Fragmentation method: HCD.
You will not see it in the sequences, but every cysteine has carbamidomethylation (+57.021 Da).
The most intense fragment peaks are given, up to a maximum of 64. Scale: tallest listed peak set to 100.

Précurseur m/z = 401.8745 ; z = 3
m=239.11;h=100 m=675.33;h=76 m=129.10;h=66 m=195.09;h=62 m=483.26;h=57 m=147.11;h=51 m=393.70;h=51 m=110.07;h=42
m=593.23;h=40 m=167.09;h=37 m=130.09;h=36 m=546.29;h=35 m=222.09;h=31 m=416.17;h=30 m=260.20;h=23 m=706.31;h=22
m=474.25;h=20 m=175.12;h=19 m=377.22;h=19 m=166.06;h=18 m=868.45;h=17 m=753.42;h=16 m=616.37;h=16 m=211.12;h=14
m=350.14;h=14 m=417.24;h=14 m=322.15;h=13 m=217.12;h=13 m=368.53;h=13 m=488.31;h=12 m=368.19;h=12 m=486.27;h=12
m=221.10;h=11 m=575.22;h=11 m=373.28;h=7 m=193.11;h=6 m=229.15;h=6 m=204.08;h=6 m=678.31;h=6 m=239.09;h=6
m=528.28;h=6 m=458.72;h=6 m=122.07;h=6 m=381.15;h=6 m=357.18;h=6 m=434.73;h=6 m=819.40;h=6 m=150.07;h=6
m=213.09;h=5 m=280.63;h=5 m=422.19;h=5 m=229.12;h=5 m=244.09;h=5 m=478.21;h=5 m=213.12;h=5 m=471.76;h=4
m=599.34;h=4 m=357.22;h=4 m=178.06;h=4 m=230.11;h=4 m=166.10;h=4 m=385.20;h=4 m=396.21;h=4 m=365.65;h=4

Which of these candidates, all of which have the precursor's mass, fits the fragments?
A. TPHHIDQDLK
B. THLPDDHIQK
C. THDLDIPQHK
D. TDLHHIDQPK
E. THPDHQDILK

E: THPDHQDILK. Compare the matched b and y ions: 4 for A, 3 for B, 3 for C, 1 for D and 12 for E.

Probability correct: 0.99
Assigned peaks:
imm. H 110.07
y(1)-H2O 129.10
y(1)-NH3 130.09
y(1) 147.11
a(2) 211.12
internal PD 213.09
b(2)-H2O 221.10
internal DI 229.12
b(2) 239.11
internal QD 244.09
y(2) 260.20
b(6)-NH3(2+) 350.14
internal QDI 357.18
y(9)(3+) 368.19
y(9)(3+) 13C 368.53
y(3) 373.28
y(6)(2+) 377.22
b(7)(2+) 416.17
y(7)(2+) 434.73
y(8)-H2O(2+) 474.25
internal PDHQ 478.21
y(8)(2+) 483.26
y(4) 488.31
internal PDHQD 593.23
y(5)-NH3 599.34
y(5) 616.37
internal PDHQDI 706.31
y(6) 753.42
y(7) 868.45